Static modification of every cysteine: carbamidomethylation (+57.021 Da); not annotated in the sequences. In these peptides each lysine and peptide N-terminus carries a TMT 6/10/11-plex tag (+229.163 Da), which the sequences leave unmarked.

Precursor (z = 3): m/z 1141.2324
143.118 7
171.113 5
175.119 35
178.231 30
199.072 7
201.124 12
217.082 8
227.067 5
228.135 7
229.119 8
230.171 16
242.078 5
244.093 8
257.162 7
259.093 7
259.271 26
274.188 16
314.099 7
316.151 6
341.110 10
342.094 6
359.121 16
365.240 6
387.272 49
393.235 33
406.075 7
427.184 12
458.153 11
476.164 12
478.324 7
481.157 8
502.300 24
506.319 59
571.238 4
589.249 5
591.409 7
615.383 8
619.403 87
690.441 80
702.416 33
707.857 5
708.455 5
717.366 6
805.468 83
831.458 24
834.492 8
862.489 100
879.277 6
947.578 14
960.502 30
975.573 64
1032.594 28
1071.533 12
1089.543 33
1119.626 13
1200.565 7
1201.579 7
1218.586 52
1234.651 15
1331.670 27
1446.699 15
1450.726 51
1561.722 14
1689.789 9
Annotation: 175.12 (y1), 274.19 (y2), 387.27 (y3), 502.30 (y4), 615.38 (y5), 702.42 (y6), 831.46 (y7), 960.50 (y8), 1089.54 (y9), 1218.59 (y10), 1331.67 (y11), 1446.70 (y12), 1561.72 (y13), 1689.79 (y14), 393.24 (b1), 506.32 (b2), 619.40 (b3), 690.44 (b4), 257.16 (y2-NH3), 1071.53 (y9-H2O), 365.24 (a1), 478.32 (a2), 591.41 (a3), 143.12 (internal GL-CO), 171.11 (internal GL), 199.07 (internal DT-H2O), 201.12 (internal SL), 217.08 (internal DT), 228.14 (internal VQ), 229.12 (internal DI), 244.09 (internal QD), 259.09 (internal EE), 316.15 (internal SLD), 359.12 (internal QDD), 230.17 (intact tag)
Best candidate: YLLANGLGSDTDIAVQDDIEEEESLDIVR
Posterior probability: 90%
PTMs: only the fixed ones | Precursor mass error: -6.8 ppm | Share of listed intensity explained: 58% | Cleavages seen: 18 of 28 | Observed mass: 3420.675 Da | Order taken from the database: N5-V15

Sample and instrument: Taxonomy: Bacillus subtilis PY79. Proteins were digested with trypsin. The instrument used was Orbitrap Fusion.